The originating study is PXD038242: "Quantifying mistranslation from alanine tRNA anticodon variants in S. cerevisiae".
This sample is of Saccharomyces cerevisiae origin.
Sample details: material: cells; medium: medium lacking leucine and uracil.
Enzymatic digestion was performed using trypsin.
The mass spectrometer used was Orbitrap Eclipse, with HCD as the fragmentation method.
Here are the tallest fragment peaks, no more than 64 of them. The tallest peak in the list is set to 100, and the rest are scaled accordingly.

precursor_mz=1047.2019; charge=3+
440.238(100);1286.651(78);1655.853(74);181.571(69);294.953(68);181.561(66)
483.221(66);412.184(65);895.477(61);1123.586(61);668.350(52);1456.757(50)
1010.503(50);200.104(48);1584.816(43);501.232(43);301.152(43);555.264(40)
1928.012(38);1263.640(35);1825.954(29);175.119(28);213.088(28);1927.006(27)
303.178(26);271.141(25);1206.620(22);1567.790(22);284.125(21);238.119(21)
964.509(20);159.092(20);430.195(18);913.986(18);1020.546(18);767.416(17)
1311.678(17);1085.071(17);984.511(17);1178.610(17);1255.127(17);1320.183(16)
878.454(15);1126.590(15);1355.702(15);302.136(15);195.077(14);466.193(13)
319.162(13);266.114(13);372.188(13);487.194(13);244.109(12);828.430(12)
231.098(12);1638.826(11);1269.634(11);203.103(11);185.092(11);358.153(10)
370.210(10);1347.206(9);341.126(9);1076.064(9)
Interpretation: ETAQAINGWELTK(ac)AQK(ac)YLDQVLDHQR
Assignment confidence: strong
Modified residues: acetylation on K13 and acetylation on K16; Chemical formula: C138H215N39O45; Monoisotopic mass: 3138.5734 Da; Share of listed intensity explained: 79%; Protein: Large ribosomal subunit protein uL22B (RPL17B, P46990); Location: 31-56; Order not shown by the fragments: E1-T2, G8-W9
Assignments:
ion	m/z
y3	440.238
y10	1286.651
y13	1655.853
b5-H2O	483.221
b4-H2O	412.184
y7	895.477
y9	1123.586
y5	668.350
y11	1456.757
y8	1010.503
internal AQ	200.104
y12	1584.816
b5	501.232
internal TAQ	301.152
y4	555.264
y15+i	1928.012
y20²⁺	1263.640
y14	1825.954
y1	175.119
b2-H2O	213.088
y15	1927.006
y2	303.178
internal AQA	271.141
y19²⁺	1206.620
y12-NH3	1567.790
b3-H2O	284.125
imm. W	159.092
b4	430.195
y16²⁺	1020.546
y6	767.416
y21-NH3²⁺	1311.678
y17²⁺	1085.071
y20-NH3²⁺	1255.127
y21²⁺	1320.183
y7-NH3	878.454
y22²⁺	1355.702
b3	302.136
internal TAQA	372.188
internal NGWE	487.194
internal GW	244.109
y13²⁺	828.430
b2	231.098
y13-NH3	1638.826
y10-NH3	1269.634
a2	203.103
internal NGW	358.153
internal K(ac)AQ	370.210
y17-H2O²⁺	1076.064